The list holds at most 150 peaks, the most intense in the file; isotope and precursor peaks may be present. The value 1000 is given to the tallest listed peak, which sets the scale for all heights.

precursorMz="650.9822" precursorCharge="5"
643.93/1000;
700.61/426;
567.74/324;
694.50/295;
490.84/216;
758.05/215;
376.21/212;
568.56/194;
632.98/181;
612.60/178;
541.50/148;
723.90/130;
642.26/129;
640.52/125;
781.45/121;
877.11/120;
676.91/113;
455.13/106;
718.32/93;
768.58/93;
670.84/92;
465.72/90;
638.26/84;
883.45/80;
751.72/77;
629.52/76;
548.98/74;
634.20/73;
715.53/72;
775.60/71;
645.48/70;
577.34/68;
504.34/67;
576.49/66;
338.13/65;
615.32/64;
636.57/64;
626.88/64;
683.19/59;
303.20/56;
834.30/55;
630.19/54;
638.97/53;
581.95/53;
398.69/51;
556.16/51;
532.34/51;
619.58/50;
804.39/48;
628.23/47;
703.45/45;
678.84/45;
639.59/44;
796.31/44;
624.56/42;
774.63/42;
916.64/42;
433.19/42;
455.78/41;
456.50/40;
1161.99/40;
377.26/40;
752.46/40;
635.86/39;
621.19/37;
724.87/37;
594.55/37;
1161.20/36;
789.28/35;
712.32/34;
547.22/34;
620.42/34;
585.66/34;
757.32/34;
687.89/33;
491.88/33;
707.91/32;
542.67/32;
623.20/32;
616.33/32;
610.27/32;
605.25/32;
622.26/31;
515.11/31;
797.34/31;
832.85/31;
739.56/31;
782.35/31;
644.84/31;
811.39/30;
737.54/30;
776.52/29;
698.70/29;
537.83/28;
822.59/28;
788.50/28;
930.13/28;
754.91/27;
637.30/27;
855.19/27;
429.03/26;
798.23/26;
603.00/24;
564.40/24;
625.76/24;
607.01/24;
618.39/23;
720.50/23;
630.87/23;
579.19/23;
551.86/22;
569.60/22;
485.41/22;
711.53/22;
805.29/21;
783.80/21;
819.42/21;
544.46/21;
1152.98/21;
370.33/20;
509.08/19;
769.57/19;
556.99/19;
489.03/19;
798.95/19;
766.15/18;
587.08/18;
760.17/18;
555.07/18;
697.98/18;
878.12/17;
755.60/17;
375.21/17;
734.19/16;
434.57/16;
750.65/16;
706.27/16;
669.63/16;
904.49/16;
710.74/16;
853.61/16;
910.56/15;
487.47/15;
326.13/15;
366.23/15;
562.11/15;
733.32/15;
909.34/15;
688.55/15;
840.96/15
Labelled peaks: [(376.21, "y1 +K[+229.1629]"), (504.34, "y2 +Q"), (465.72, "y6++"), (676.91, "y16+++"), (700.61, "y17+++ +A"), (758.05, "y19+++ +TA"), (781.45, "y20+++ +A"), (739.56, "b5"), (490.84, "b8++ +GIA"), (541.50, "b9++ +T"), (612.60, "b11++ +AA"), (768.58, "a6"), (377.26, "y1 isotope")]
Match: [+229.1629]-VIALIGIATAADGLVTQYHALPVETQK[+229.1629]
How sure: high
PTMs: a TMT 6/10/11-plex tag on the N-terminus and a TMT 6/10/11-plex tag on K27
Elemental formula: C143[13C]8H250N34[15N]2O42
Theoretical neutral mass: 3249.8742 Da
Precursor mass error: +0.1 ppm
Cleavages seen: 9 of 26
From protein: Palmitoyl-protein thioesterase ABHD10, mitochondrial (Abhd10, Q6PE15)
Location: 160-186
Organism: Mus musculus
Order not shown by the fragments: V1-I5, G6-I7, D12-L21, P22-T25

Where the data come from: The biological material was derived from Mus musculus. Enzyme: trypsin. Fragmentation was carried out by CID. Low-resolution MS/MS; allow 0.5 m/z on fragment masses.